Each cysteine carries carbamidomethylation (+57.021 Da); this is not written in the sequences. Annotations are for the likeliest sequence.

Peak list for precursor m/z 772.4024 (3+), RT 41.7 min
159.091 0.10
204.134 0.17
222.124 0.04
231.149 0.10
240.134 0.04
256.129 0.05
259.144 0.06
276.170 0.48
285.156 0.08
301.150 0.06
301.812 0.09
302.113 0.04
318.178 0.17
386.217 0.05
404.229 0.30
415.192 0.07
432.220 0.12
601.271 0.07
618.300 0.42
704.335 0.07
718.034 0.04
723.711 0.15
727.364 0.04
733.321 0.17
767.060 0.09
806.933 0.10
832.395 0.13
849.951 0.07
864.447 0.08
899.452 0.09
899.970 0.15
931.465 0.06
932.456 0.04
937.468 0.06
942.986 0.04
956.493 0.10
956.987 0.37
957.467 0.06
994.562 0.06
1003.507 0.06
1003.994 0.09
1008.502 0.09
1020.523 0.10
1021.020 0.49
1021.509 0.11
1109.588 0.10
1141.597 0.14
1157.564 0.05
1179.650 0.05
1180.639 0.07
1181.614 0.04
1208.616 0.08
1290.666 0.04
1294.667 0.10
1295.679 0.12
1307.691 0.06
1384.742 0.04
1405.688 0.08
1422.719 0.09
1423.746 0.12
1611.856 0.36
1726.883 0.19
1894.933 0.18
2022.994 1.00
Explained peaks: 204.134 [y2 +GK]; 318.178 [y3 +N]; 432.220 [y4 +N]; 618.300 [y5 +W]; 733.321 [y6 +D]; 832.395 [y7 +V]; 931.465 [y8 +V]; 1141.597 [y10 +PI]; 1611.856 [y14]; 1726.883 [y15 +D]; 956.493 [y17++ +NA]; 1020.523 [y18++ +Q]; 276.170 [b2 +FK]; 404.229 [b3 +Q]; 704.335 [b6 +NAD]; 1384.742 [b12]; 301.150 [y3-NH3]; 415.192 [y4-NH3]; 601.271 [y5-NH3]; 1894.933 [y17-NH3]; 2022.994 [y18-NH3]; 259.144 [b2-NH3]; 386.217 [b3-H2O]; 1157.564 [b10-NH3]; 302.113 [int. DW]; 159.091 [Imm-W]
Top hit: FKQNADSLNRPIVVDWNNGK
Probability correct: 99%
Molecular formula: C102H159N31O31; Mass error: +1.5 ppm; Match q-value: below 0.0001; Organism: Sordaria macrospora

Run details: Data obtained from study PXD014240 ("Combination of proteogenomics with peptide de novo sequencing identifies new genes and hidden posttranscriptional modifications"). Sample source (organism): Sordaria macrospora. Protein digestion was performed with trypsin.